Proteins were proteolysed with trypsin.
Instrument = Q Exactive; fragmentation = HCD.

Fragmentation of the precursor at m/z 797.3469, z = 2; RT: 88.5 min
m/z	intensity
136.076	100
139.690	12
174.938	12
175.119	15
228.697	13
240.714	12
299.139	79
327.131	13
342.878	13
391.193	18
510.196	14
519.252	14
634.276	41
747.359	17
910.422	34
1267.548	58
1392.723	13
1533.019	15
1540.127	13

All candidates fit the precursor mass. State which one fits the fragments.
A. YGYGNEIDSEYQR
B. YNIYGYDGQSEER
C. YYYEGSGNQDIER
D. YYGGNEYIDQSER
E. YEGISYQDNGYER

YYGGNEYIDQSER, choice D.

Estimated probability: 0.99
Peaks accounted for:
136.076,imm(Y)
175.119,y1
299.139,a2
327.131,b2
391.193,y3
519.252,y4
634.276,y5
747.359,y6
910.422,y7
1267.548,y11